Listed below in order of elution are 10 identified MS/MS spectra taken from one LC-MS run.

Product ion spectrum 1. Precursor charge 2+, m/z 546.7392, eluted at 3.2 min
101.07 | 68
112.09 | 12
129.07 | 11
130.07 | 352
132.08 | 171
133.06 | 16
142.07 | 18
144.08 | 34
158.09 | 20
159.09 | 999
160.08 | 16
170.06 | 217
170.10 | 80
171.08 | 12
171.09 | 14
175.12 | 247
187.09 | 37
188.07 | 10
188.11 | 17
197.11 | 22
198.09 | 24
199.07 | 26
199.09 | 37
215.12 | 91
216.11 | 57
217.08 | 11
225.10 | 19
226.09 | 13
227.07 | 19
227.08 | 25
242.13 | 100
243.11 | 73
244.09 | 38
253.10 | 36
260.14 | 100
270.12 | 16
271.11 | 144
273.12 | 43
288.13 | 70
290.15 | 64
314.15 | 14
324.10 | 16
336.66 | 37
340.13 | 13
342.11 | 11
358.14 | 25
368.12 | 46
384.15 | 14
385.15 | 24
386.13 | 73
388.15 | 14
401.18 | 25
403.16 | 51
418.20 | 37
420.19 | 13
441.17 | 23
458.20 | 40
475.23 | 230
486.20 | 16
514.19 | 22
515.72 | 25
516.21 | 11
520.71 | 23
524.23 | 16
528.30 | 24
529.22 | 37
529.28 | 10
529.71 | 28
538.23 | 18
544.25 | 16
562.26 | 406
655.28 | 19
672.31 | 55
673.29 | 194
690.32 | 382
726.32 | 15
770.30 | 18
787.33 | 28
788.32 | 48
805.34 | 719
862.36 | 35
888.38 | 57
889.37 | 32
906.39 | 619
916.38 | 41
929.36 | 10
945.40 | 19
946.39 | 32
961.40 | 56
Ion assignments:
y1	175.12
y2	290.15
y3	418.20
y4	475.23
y5	562.26
y6	690.32
y7	805.34
y8	906.39
b2	288.13
b3	403.16
y1-NH3	158.09
y2-NH3	273.12
y3-NH3	401.18
y4-NH3	458.20
y5-H2O	544.25
y6-H2O	672.31
y6-NH3	673.29
y6-H2O²⁺	336.66
y7-H2O	787.33
y7-NH3	788.32
y8-H2O	888.38
y8-NH3	889.37
b2-H2O	270.12
b3-H2O	385.15
b4-NH3	514.19
a2	260.14
p-NH3²⁺	538.23
TD-H2O internal	199.07
TD internal	217.08
DQ internal	244.09
DQSG internal	388.15
immonium Q	101.07
immonium R-NH3	112.09
immonium W	159.09
Matches:
- WTDQSGQDR 99%
Molecular formula: C44H65N15O18; Bond coverage: 8 of 8; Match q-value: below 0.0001

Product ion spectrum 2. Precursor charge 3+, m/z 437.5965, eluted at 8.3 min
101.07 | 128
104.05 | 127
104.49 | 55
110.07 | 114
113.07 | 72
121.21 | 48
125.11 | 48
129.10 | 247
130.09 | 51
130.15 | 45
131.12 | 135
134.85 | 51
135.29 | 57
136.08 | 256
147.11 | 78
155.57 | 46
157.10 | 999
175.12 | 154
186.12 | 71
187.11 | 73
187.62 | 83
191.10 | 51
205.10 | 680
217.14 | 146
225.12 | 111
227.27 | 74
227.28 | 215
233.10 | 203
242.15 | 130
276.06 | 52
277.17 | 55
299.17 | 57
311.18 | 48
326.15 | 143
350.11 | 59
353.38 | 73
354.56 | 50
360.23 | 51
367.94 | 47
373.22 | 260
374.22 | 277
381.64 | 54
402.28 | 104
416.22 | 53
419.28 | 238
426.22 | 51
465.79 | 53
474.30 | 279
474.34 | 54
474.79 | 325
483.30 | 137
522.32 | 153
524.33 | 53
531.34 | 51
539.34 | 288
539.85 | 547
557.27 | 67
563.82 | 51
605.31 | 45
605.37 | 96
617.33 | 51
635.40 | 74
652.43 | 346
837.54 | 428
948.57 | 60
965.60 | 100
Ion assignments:
y1	147.11
y3	402.28
y4	539.34
y5	652.43
y7	837.54
y7²⁺	419.28
y8	965.60
y8²⁺	483.30
y9²⁺	539.85
y9³⁺	360.23
y10²⁺	605.37
b2	233.10
y1-H2O	129.10
y1-NH3	130.09
y5-NH3	635.40
y8-NH3	948.57
y8-NH3²⁺	474.79
a2	205.10
GK internal	186.12
LQ internal	242.15
LQG internal	299.17
immonium Q	101.07
immonium M	104.05
immonium H	110.07
Matches:
- TMLQGKLHRVK 99%
Molecular formula: C57H103N19O14S; Bond coverage: 8 of 10; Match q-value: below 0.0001

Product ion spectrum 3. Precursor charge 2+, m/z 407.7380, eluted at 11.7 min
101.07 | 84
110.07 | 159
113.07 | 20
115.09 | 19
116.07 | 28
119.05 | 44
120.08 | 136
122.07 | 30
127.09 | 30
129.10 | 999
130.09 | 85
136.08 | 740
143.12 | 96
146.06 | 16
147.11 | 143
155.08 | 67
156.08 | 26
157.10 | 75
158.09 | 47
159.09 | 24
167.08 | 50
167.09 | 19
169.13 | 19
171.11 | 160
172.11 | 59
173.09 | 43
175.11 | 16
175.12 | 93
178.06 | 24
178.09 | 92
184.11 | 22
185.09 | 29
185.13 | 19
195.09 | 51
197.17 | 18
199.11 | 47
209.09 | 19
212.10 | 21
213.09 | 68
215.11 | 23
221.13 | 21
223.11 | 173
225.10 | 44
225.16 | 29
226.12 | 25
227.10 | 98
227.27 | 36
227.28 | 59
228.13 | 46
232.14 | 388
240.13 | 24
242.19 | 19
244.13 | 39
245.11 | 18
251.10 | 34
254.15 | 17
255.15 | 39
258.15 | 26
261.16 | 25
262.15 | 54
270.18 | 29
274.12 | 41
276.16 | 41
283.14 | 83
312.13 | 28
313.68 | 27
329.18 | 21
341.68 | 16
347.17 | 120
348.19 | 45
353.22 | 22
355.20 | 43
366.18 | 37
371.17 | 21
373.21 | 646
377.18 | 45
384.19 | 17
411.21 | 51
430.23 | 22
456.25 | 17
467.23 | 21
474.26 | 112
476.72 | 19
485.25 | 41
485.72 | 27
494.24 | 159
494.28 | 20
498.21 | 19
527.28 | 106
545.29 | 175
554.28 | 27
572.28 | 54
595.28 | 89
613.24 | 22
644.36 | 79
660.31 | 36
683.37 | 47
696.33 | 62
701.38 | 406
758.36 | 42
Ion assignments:
y1	147.11
y2	276.16
y3	373.21
y4	474.26
y5	545.29
y6	644.36
y7	701.38
b2	171.11
b3	270.18
y1-H2O	129.10
y1-NH3	130.09
y2-H2O	258.15
y3-H2O	355.20
y4-H2O	456.25
y5-H2O	527.28
y6-H2O²⁺	313.68
y7-H2O	683.37
a2	143.12
a3	242.19
GVA internal	228.13
GVAT internal	329.18
Matches:
- LGVATPEK 99%
Molecular formula: C36H63N9O12; Bond coverage: 7 of 7; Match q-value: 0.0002

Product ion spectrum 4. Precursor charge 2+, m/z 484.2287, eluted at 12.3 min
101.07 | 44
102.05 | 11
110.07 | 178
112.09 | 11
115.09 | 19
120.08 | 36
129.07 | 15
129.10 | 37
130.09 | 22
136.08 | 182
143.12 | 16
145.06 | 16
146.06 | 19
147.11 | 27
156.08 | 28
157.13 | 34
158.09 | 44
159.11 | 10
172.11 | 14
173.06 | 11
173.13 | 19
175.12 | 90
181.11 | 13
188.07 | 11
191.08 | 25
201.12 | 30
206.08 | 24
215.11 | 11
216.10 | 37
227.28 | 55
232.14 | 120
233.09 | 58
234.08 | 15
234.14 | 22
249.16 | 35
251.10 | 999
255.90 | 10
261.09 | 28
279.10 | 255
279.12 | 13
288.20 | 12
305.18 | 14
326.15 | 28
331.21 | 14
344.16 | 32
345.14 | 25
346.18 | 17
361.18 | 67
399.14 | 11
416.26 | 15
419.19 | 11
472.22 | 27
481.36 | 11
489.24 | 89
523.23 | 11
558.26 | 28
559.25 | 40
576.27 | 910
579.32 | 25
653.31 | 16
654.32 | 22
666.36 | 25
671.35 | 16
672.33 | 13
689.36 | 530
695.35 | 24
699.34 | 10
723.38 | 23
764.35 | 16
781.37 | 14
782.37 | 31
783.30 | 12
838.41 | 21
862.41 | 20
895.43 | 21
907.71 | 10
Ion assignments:
y1	175.12
y2	232.14
y3	361.18
y4	489.24
y5	576.27
y6	689.36
b2	279.10
y1-NH3	158.09
y2-NH3	215.11
y3-NH3	344.16
y4-NH3	472.22
y5-H2O	558.26
y5-NH3	559.25
y6-H2O	671.35
y6-NH3	672.33
b2-H2O	261.09
a2	251.10
IS-CO internal	173.13
IS internal	201.12
SQ internal	216.10
SQE internal	345.14
immonium Q	101.07
immonium E	102.05
immonium R-NH3	112.09
immonium Y	136.08
Matches:
- DYISQEGR 99%
Molecular formula: C40H62N12O16; Bond coverage: 6 of 7; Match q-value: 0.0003

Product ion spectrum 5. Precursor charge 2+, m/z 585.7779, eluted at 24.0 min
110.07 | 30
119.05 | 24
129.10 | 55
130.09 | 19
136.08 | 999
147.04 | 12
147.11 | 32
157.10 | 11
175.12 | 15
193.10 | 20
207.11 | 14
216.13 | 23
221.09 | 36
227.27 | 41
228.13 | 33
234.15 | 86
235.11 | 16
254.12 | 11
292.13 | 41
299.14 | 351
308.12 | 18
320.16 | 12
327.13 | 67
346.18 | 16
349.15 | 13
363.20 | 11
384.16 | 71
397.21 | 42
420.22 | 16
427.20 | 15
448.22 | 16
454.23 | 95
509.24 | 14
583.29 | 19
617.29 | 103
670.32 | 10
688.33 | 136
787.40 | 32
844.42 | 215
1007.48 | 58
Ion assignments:
y1	147.11
y2	234.15
y3	397.21
y4	454.23
y5	617.29
y6	688.33
y7	787.40
y8	844.42
y9	1007.48
b2	327.13
b3	384.16
y1-H2O	129.10
y1-NH3	130.09
y2-H2O	216.13
y6-H2O	670.32
a2	299.14
GV internal	157.10
YG-CO internal	193.10
AY-CO internal	207.11
YG internal	221.09
GVA internal	228.13
AY internal	235.11
AYG internal	292.13
GYS internal	308.12
YGV internal	320.16
immonium Y	136.08
Matches:
- YYGVAYGYSK 99%
Molecular formula: C57H75N11O16; Bond coverage: 9 of 9; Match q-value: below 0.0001

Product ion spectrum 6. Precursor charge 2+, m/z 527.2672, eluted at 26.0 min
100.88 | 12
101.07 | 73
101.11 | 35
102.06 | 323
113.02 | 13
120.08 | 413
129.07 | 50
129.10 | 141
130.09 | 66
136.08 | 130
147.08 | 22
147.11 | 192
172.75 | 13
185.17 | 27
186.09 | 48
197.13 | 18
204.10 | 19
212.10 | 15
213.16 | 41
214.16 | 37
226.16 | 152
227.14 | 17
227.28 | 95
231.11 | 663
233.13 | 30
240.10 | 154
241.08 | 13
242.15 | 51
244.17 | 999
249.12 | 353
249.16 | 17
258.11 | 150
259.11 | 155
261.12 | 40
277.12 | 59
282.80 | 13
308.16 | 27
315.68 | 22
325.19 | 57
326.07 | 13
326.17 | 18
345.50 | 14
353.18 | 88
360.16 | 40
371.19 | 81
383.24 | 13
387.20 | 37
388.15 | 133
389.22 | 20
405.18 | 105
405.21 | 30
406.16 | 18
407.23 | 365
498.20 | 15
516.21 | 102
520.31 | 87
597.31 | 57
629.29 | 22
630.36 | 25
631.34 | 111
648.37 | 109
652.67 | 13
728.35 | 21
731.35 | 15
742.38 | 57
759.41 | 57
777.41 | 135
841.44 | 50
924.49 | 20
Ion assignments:
y1	147.11
y2	244.17
y3	407.23
y4	520.31
y5	648.37
y6	777.41
y7	924.49
b2	277.12
b3	406.16
y1-H2O	129.10
y1-NH3	130.09
y2-H2O	226.16
y2-NH3	227.14
y3-H2O	389.22
y5-NH3	631.34
y6-H2O	759.41
b2-H2O	259.11
b3-H2O	388.15
b4-H2O	516.21
b5-H2O	629.29
a1	102.06
a2	249.12
QI-CO internal	214.16
YP-CO internal	233.13
EQ-H2O internal	240.10
QI internal	242.15
EQ internal	258.11
YP internal	261.12
EQI-H2O internal	353.18
EQI internal	371.19
FEQ internal	405.18
QIY internal	405.21
immonium Q	101.07
immonium K	101.11
immonium F	120.08
immonium Y	136.08
Matches:
- EFEQIYPK 99%
Molecular formula: C50H72N10O15; Bond coverage: 7 of 7; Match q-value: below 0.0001

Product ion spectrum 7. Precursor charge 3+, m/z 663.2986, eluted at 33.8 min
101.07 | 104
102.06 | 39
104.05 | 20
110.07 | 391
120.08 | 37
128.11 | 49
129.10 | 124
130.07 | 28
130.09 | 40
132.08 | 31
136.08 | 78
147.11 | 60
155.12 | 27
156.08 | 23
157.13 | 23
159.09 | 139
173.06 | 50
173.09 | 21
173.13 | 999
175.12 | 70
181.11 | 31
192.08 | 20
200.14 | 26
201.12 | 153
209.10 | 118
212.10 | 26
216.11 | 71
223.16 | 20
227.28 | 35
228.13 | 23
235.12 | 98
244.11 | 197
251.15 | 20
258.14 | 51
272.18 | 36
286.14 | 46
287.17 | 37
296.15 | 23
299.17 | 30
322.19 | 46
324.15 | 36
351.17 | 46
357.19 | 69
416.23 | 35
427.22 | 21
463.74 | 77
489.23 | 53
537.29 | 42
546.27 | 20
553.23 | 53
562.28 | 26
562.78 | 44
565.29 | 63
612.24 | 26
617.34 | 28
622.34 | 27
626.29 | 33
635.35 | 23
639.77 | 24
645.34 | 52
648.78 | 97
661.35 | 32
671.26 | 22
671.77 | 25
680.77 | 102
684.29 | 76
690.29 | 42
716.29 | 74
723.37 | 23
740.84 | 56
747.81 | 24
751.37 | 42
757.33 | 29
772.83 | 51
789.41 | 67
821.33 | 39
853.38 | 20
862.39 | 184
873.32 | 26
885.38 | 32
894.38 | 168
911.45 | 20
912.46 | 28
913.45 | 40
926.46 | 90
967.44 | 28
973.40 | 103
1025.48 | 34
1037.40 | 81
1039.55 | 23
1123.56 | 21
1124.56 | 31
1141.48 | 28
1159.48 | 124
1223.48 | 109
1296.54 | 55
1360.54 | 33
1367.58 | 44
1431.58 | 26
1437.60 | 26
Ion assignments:
y1	147.11
y3	351.17
y5	553.23
y6	690.29
y7	821.33
y9	1037.40
y10	1223.48
y10²⁺	612.24
y11	1360.54
y11²⁺	680.77
y12	1431.58
y12²⁺	716.29
y13²⁺	772.83
y15²⁺	894.38
b2	201.12
b3	258.14
y1-H2O	129.10
y1-NH3	130.09
y3-CH4SO	287.17
y5-CH4SO	489.23
y6-CH4SO	626.29
y7-CH4SO	757.33
y9-CH4SO	973.40
y10-CH4SO	1159.48
y11-CH4SO	1296.54
y11-CH4SO²⁺	648.78
y11-H2O²⁺	671.77
y12-CH4SO	1367.58
y12-CH4SO²⁺	684.29
y13-CH4SO²⁺	740.84
y15-CH4SO²⁺	862.39
y15-H2O²⁺	885.38
a2	173.13
DG internal	173.06
AH-CO internal	181.11
AH internal	209.10
GW-CO internal	216.11
GW internal	244.11
HW-CO internal	296.15
IAH internal	322.19
HW internal	324.15
GWI internal	357.19
immonium E	102.06
immonium M	104.05
immonium H	110.07
immonium W	159.09
Matches:
- TVGWIAHWSEMHSDGM(ox)K 99%
Molecular formula: C87H126N24O26S2; Bond coverage: 12 of 16; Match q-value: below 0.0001

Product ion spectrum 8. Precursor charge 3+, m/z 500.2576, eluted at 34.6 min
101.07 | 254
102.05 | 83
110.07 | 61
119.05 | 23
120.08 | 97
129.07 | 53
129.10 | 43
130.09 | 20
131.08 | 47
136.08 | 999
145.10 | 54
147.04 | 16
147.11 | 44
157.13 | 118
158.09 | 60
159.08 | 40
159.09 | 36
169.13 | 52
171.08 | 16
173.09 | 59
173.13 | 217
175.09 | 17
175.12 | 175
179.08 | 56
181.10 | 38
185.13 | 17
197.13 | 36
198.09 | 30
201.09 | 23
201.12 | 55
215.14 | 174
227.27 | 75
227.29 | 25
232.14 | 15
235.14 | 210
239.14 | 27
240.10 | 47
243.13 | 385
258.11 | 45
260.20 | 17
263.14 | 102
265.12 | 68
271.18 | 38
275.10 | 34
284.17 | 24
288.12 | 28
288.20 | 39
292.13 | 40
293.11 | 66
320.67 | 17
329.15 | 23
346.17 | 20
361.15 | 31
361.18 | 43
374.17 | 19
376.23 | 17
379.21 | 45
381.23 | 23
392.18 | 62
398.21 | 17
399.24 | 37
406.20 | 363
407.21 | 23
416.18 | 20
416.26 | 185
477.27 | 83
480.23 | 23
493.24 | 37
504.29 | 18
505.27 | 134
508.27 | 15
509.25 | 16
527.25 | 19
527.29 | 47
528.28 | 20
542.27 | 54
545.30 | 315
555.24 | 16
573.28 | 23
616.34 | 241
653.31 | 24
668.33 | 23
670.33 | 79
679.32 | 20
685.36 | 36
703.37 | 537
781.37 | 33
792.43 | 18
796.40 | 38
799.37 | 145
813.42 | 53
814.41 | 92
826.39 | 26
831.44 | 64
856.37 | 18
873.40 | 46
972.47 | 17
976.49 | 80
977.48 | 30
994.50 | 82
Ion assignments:
y1	175.12
y2	288.20
y3	416.26
y4	545.30
y5	616.34
y6	703.37
y7	831.44
y8	994.50
b2	243.13
b3	406.20
b4	505.27
b5	668.33
b6	796.40
y1-NH3	158.09
y2-NH3	271.18
y3-NH3	399.24
y4-H2O	527.29
y4-NH3	528.28
y6-H2O	685.36
y7-H2O	813.42
y7-NH3	814.41
y7-H2O²⁺	407.21
y8-H2O	976.49
y8-NH3	977.48
a2	215.14
a4	477.27
SA-CO internal	131.08
SA internal	159.08
AE-CO internal	173.09
AE internal	201.09
YV-CO internal	235.14
EQ-H2O internal	240.10
EQ internal	258.11
YV internal	263.14
EY-CO internal	265.12
EY-H2O internal	275.10
SAE internal	288.12
YQ internal	292.13
EY internal	293.11
AEQ internal	329.15
EYV-H2O internal	374.17
EYV internal	392.18
QSAE internal	416.18
EYVY internal	555.24
immonium Q	101.07
immonium E	102.05
immonium Y	136.08
Matches:
- IEYVYQSAEQLR 99%
Molecular formula: C67H103N17O22; Bond coverage: 10 of 11; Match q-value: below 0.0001
Probable second peptide in the scan: SLEQYFGR, 2+, precursor 500.25. Ions: b2 201.12, y2 232.14, y3 379.21, y4 542.27, y5 670.33, y6 799.37

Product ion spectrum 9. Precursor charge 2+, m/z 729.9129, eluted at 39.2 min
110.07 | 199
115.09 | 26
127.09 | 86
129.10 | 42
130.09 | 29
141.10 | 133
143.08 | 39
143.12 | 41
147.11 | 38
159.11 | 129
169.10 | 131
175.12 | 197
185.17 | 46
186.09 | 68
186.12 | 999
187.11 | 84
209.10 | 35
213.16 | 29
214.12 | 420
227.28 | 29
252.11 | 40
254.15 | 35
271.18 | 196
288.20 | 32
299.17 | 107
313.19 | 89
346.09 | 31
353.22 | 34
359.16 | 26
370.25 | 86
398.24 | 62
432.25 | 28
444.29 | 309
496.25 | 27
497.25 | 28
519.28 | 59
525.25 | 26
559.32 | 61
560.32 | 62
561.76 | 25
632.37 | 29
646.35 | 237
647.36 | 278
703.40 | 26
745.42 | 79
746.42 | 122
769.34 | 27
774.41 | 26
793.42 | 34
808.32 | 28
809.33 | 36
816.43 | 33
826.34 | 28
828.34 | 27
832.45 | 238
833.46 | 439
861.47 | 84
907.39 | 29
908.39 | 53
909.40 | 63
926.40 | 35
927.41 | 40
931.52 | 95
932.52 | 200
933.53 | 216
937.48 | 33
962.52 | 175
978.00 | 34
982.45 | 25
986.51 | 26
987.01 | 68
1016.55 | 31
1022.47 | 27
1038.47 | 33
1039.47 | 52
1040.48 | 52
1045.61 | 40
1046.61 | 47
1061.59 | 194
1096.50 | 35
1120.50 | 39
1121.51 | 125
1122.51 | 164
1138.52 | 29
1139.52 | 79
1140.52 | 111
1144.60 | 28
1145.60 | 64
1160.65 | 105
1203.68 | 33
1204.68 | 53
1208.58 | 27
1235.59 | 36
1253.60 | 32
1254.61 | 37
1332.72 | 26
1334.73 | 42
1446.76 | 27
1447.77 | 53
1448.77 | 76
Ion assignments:
y1	147.11
y4	432.25
y5	519.28
y6	632.37
y7	703.40
y9	861.47
y10	962.52
y11	1061.59
y12	1160.65
b3	186.09
b4	299.17
b5	398.24
y1-H2O	129.10
y1-NH3	130.09
a4	271.18
a5	370.25
Matches:
- GAGLVVTGTALSGEVK 90%
Molecular formula: C63H111N17O22; Bond coverage: 10 of 15; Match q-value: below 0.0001

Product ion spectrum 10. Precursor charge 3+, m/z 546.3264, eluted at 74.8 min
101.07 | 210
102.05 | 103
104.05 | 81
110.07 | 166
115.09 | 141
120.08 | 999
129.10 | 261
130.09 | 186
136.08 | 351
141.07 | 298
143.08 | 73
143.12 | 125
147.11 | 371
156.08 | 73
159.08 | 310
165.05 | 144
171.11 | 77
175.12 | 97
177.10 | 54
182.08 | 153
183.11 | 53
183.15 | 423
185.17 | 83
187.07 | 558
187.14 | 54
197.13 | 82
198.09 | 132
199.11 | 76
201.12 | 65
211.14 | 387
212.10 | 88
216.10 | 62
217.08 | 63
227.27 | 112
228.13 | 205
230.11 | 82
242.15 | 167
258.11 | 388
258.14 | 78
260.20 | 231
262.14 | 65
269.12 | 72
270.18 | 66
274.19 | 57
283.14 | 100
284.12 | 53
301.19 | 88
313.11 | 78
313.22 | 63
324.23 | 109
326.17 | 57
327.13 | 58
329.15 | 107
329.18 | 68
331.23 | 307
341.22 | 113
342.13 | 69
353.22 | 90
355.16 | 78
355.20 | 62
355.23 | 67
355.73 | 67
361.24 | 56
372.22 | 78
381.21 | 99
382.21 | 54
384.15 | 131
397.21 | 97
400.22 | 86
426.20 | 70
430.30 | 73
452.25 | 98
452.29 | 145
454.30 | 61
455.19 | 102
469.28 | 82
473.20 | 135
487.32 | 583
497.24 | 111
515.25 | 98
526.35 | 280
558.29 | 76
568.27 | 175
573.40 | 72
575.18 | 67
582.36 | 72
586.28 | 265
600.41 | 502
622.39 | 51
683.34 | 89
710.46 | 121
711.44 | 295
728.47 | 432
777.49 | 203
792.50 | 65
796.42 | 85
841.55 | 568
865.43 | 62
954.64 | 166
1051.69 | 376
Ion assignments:
y1	147.11
y2	260.20
y3	331.23
y4	430.30
y5	487.32
y6	600.41
y7	728.47
y8	841.55
y9	954.64
y10	1051.69
y10²⁺	526.35
b2	187.07
b3	258.11
b4	329.15
b6	473.20
b7	586.28
b8	683.34
b9	796.42
y1-H2O	129.10
y1-NH3	130.09
y3-H2O	313.22
y7-NH3	711.44
b6-H2O	455.19
b7-H2O	568.27
a2	159.08
a3	230.11
a7	558.29
AA-CO internal	115.09
AA internal	143.08
GL-CO internal	143.12
GL internal	171.11
LP-CO internal	183.15
ASG-H2O internal	198.09
LP internal	211.14
ASG internal	216.10
GVA internal	228.13
LQ internal	242.15
SGL internal	258.14
LGV internal	270.18
LPL internal	324.23
ASGL internal	329.18
LGVA internal	341.22
SGLP internal	355.20
LLQ internal	355.23
PLLQ internal	452.29
PLLQLG internal	622.39
immonium Q	101.07
Matches:
- ADAASGLPLLQLGVALK 99%
Molecular formula: C74H129N19O22; Bond coverage: 14 of 16; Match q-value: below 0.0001

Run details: The peptides come from proteins digested with trypsin. The method of fragmentation was HCD.